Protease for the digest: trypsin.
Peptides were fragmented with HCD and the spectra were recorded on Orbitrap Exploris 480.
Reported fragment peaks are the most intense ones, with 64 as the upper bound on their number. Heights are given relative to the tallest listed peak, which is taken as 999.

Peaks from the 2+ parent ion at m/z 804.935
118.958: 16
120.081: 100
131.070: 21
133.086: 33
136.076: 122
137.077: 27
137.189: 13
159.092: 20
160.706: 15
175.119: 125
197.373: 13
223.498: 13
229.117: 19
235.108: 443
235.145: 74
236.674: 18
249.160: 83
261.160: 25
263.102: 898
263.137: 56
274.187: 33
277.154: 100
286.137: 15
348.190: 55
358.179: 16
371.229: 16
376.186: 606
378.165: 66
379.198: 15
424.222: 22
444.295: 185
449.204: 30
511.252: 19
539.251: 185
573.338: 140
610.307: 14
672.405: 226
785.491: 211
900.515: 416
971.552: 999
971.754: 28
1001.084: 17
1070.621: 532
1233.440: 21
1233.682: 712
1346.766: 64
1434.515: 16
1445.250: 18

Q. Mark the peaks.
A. 175.119 -> y1 +R, 274.187 -> y2 +V, 444.295 -> y4 +GL, 573.338 -> y5 +E, 672.405 -> y6 +V, 785.491 -> y7 +I, 900.515 -> y8 +D, 971.552 -> y9 +A, 1070.621 -> y10 +V, 1233.682 -> y11 +Y, 1346.766 -> y12 +I, 263.102 -> b2 +DF, 376.186 -> b3 +I, 539.251 -> b4 +Y, 358.179 -> b3-H2O, 235.108 -> a2, 348.190 -> a3, 511.252 -> a4, 229.117 -> internal-DI, 235.145 -> internal-YV-CO, 249.160 -> internal-IY-CO, 261.160 -> internal-FI, 263.137 -> internal-YV, 277.154 -> internal-IY, 286.137 -> internal-VAD, 424.222 -> internal-FIY, 449.204 -> internal-YVAD, 120.081 -> imm. F, 136.076 -> imm. Y

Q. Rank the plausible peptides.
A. DFIYVADIVEGLVR
P(correct): 99%

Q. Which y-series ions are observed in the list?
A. y1, y2, y4, y5, y6, y7, y8, y9, y10, y11 and y12.